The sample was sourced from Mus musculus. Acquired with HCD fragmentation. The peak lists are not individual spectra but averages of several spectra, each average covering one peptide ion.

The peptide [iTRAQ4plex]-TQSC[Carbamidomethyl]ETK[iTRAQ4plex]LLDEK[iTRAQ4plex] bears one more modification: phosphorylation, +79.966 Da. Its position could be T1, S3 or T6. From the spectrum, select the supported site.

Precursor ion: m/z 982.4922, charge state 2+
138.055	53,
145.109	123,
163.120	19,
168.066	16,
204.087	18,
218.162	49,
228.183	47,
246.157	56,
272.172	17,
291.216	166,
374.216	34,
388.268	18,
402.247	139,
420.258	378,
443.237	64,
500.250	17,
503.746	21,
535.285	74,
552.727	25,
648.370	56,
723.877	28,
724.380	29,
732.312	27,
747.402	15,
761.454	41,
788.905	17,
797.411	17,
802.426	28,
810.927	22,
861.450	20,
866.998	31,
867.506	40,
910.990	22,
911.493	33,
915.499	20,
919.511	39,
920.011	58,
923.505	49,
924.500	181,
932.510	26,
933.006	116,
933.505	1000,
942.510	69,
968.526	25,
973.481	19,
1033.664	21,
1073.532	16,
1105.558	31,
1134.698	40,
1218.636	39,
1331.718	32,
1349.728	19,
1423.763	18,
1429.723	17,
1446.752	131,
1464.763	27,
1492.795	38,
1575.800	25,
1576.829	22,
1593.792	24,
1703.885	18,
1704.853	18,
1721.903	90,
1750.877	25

Assigned site S3: [iTRAQ4plex]-TQS[Phospho]C[Carbamidomethyl]ETK[iTRAQ4plex]LLDEK[iTRAQ4plex]. The site that agrees with b1 at 246.157 and b2 at 374.216 is S3 and not T1. ion(s): y7 at 1134.698 and y9 at 1423.763 | fits: S3 | does not fit: T6.

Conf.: 99%
Marked peaks: y1 = 291.216 | y2 = 420.258 | y3 = 535.285 | y4 = 648.370 | y5 = 761.454 | y7 = 1134.698 | y9 = 1423.763 | b1 = 246.157 | b2 = 374.216 | y2-H2O = 402.247 | y10-H3PO4 = 1492.795 | y11-H3PO4(2+) = 810.927 | b3-H3PO4 = 443.237 | b5-H3PO4 = 732.312 | b7-H3PO4 = 1105.558 | b8-H3PO4 = 1218.636 | b9-H3PO4 = 1331.718 | b10-H3PO4 = 1446.752 | b10-H3PO4(2+) = 723.877 | b11-H3PO4 = 1575.800 | a1 = 218.162 | prec-H3PO4(2+) = 933.505 | prec-H2O(2+) = 973.481 | whole tag = 145.109 | b10-H3PO4(2+) M+1 = 724.380 | b11-H3PO4 M+1 = 1576.829